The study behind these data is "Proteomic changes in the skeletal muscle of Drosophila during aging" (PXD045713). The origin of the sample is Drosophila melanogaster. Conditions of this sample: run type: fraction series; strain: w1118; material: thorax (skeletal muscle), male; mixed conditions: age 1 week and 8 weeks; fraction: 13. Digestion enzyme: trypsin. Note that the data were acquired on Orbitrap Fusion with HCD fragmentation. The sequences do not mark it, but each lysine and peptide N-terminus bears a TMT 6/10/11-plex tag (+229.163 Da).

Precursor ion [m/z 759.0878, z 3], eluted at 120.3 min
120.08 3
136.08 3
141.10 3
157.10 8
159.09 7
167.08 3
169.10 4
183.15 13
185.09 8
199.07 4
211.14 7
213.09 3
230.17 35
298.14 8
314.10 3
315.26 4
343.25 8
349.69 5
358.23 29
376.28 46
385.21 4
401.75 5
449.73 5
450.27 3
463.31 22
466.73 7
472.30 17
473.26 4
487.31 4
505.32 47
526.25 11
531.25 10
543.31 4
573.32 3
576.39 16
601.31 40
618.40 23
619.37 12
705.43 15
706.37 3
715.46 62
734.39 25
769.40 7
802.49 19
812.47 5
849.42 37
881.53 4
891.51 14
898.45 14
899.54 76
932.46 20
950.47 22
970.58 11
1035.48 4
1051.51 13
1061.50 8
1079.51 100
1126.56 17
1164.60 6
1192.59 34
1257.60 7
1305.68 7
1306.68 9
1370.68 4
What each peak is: 120.08: imm. F, 141.10: internal-AP-CO, 157.10: internal-PS-CO, 167.08: internal-PS-H2O, 169.10: internal-AP, 183.15: internal-PL-CO, 185.09: internal-PS, 211.14: internal-PL, 230.17: intact tag, 315.26: a1, 343.25: b1, 358.23: y4++, 376.28: y1, 401.75: y5++, 450.27: y6++, 472.30: b2, 487.31: y2-H2O, 505.32: y2, 618.40: y3, 619.37: b3, 715.46: y4, 734.39: b4, 802.49: y5, 849.42: b5, 881.53: y6-H2O, 899.54: y6, 932.46: b6-H2O, 950.47: b6, 970.58: y7, 1051.51: a7, 1061.50: b7-H2O, 1079.51: b7, 1164.60: a8, 1192.59: b8, 1305.68: b9, 1306.68: b9 isotope
Leading candidate: LEFDDTELLAPSPLEK
Estimated confidence: 0.99
Elemental formula: C98[13C]8H169N19[15N]2O33; Precursor mass error: +0.7 ppm; Matched intensity: 75%; Cleavages seen: 15 of 15; From protein: Rho GTPase-activating protein 68F (RhoGAP68F, Q9VTU3); Protein positions: 40-55; Taxon: Drosophila melanogaster; Observed mass: 2274.242 Da